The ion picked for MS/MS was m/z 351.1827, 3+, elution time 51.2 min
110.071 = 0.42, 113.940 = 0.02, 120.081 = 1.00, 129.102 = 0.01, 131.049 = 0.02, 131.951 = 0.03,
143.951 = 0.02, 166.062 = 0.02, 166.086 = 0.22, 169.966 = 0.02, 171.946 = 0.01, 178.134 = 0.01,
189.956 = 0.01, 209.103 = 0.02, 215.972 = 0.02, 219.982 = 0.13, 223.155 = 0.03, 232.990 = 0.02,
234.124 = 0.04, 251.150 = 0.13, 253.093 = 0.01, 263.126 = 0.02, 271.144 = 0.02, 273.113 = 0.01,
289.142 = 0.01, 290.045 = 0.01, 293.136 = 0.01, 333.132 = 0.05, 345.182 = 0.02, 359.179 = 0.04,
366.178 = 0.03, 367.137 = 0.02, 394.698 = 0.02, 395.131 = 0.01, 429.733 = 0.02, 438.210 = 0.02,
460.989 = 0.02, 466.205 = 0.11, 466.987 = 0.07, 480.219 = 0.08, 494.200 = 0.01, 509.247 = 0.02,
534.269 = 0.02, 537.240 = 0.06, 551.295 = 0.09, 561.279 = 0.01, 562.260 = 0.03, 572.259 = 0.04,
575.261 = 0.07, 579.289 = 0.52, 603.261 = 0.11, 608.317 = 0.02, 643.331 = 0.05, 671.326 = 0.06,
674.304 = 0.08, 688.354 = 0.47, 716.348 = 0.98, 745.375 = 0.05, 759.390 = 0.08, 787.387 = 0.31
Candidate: LHDNVHAVF
Assignment confidence: 99%
Runners-up: none
Molecular formula: C48H70N14O13; Calculated mass: 1050.5247 Da; Mass error: +1.5 ppm; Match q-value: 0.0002; Species: Homo sapiens
Labelled peaks:
m/z 120.081: immonium F
m/z 716.348: b6
m/z 579.289: b5
m/z 688.354: a6
m/z 110.071: immonium H
m/z 787.387: b7
m/z 166.086: y1
m/z 251.150: b2
m/z 466.205: internal-HDNV
m/z 551.295: a5
m/z 759.390: a7
m/z 480.219: b4
m/z 562.260: b5-NH3
m/z 223.155: a2
m/z 366.178: b3
m/z 345.182: precursor-H2O(3+)
m/z 209.103: internal-HA
m/z 367.137: internal-HDN
m/z 561.279: b5-H2O
m/z 253.093: internal-HD

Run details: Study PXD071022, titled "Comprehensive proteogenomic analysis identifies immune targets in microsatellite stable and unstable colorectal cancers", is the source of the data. The sample was sourced from Homo sapiens. Recorded for this sample: material: primary tumor tissue (colon); clinical group: colorectal adenocarcinoma; extract: HLA class I peptides (W6/32 immunoprecipitation). Peptides analyzed as is, no protease digest. The instrument used was Orbitrap Ascend.